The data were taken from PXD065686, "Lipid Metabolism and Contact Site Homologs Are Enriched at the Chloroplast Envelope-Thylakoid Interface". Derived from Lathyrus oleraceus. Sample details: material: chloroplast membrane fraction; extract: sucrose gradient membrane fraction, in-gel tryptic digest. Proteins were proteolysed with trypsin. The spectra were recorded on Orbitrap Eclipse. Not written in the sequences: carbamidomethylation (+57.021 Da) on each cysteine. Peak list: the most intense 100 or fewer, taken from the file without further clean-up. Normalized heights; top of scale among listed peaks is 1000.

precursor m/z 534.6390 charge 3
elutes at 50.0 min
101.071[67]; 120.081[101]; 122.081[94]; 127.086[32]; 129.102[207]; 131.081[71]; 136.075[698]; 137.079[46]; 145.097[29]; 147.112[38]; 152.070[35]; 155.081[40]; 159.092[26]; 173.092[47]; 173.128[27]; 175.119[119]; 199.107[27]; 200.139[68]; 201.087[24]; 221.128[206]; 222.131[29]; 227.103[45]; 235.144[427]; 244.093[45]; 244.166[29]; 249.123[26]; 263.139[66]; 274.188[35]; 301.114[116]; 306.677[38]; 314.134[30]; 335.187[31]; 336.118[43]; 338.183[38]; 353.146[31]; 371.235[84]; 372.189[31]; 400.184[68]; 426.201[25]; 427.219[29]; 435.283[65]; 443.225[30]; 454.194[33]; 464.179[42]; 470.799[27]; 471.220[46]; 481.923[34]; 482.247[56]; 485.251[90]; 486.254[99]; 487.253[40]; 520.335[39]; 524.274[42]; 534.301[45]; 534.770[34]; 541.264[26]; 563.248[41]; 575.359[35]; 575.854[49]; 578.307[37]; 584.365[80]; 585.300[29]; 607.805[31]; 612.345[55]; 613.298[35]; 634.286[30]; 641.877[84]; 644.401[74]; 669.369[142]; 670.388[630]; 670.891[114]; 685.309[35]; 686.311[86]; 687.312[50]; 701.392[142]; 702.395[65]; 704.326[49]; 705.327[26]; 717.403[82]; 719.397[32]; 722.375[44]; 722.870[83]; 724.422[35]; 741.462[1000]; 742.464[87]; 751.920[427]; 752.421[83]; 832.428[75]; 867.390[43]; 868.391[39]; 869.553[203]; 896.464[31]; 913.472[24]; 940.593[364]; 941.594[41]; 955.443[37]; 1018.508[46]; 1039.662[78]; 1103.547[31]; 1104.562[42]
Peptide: VYGDQVAKPGSIIVR
Assignment confidence: 99%
PTMs: none
Formula: C72H120N20O21
Matched intensity: 61%
Bonds covered: 10 of 14
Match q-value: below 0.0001
Source protein: Large ribosomal subunit protein bL27c (KIW84_056036, A0A9D5AM20)
Stretches of unproven order: P9-I13
Labelled peaks:
741.462 → y7+
136.075 → Y immonium
670.388 → y13++
235.144 → a2+
751.920 → y14++
940.593 → y9+
869.553 → y8+
175.119 → y1+
301.114 → GDQ internal
670.891 → y13++ 13C
742.464 → y7+ 13C
641.877 → y12++
371.235 → y7++
752.421 → y14++ 13C
584.365 → y11++
1039.662 → y10+
400.184 → GDQV internal
200.139 → AK internal
101.071 → Q immonium
263.139 → b2+
435.283 → y8++
575.854 → y11-NH3++
137.079 → Y immonium 13C
244.093 → DQ internal
336.118 → YGD internal
464.179 → YGDQ internal
563.248 → b5+
941.594 → y9+ 13C
155.081 → PG internal
520.335 → y10++
274.188 → y2+
575.359 → y11-H2O++
127.086 → PG-CO internal
470.799 → y9++
Further peaks fit a co-eluting peptide: SAPESIWYGPDRPK (3+), giving y1+ 147.112, y2+ 244.166, y5+ 612.345, y6+ 669.369, y7+ 832.428, y8+ 1018.508